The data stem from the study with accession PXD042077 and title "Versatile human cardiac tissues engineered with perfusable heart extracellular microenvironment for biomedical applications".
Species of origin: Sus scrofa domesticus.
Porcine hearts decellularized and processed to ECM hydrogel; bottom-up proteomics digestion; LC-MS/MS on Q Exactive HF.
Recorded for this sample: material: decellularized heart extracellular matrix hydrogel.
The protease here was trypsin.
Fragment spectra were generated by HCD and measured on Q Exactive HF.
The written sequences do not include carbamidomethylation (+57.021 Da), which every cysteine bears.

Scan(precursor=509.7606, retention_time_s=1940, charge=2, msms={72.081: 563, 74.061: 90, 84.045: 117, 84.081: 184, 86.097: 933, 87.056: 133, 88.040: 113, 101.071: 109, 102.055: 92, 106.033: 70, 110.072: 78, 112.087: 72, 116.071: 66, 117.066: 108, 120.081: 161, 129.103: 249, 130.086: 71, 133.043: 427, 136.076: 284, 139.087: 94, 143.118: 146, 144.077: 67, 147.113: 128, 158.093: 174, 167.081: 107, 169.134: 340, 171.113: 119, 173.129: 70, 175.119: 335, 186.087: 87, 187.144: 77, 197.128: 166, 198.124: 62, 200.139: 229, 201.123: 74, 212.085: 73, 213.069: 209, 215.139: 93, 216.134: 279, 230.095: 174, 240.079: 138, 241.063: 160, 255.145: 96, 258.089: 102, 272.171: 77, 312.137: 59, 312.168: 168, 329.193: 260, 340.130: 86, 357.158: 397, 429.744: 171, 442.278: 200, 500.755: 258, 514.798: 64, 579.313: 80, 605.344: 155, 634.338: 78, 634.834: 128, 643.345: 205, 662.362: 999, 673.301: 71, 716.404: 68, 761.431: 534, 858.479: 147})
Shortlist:
#1 CPVGYIGPR (confidence 99%)
Theoretical neutral mass: 1017.5066 Da; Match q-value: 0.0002; Neutral mass: 1017.507 Da
Fragment annotation: 72.081: V immonium, 86.097: L/I immonium, 112.087: R-NH3 immonium, 133.043: a(1), 136.076: Y immonium, 143.118: int IG-CO, 158.093: y(1)-NH3, 169.134: int PV-CO, 171.113: int IG, 175.119: y(1), 197.128: int PV, 230.095: a(2), 240.079: b(2)-H2O, 255.145: y(2)-NH3, 258.089: b(2), 272.171: y(2), 312.168: y(3)-NH3, 329.193: y(3), 357.158: b(3), 429.744: y(8)^2, 442.278: y(4), 500.755: precursor-H2O^2, 605.344: y(5), 662.362: y(6), 761.431: y(7), 858.479: y(8)